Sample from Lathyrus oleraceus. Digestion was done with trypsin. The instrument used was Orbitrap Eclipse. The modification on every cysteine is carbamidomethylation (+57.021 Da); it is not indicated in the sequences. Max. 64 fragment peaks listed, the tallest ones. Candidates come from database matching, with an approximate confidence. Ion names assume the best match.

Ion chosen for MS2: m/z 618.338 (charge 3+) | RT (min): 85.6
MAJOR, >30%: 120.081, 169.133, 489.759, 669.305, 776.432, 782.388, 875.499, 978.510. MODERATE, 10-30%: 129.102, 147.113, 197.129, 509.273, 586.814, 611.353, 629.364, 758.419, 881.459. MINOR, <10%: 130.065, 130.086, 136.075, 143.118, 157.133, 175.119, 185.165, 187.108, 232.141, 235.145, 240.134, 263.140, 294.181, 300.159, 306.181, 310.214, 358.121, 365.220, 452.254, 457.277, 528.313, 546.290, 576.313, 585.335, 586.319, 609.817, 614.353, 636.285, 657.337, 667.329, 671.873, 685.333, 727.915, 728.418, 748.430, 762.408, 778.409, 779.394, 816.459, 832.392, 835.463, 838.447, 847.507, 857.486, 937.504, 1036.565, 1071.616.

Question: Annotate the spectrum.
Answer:
immonium F: 120.081
y1-H2O: 129.102
y1-NH3: 130.086
y1: 147.113
int. VP-CO: 169.133
int. VP: 197.129
y2: 294.181
b7-H2O++: 306.181
int. PVL: 310.214
y3: 365.220
y4: 452.254
b5: 457.277
y9++: 489.759
y5: 509.273
b6: 528.313
b7-H2O: 611.353
b7: 629.364
y6: 669.305
b8-H2O: 758.419
b8: 776.432
y7: 782.388
a9: 847.507
b9-H2O: 857.486
b9: 875.499
y8: 881.459
y9: 978.510
b11: 1071.616

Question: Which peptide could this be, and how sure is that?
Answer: {"KGSIAATFVPVLCGSAFK": 0.99}

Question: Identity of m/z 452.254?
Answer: The peak at m/z 452.254 is the ion y4, which here means the last 4 residues (SAFK), charge 1+.

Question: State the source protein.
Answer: Elongation factor G, chloroplastic (KIW84_042149, A0A9D4XAI7, Pisum sativum), residues 329 to 346.

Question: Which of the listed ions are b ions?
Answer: b5, b6, b7, b8, b9 and b11.

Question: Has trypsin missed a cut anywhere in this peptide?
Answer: The enzyme failed to cut after K1, giving a count of 1.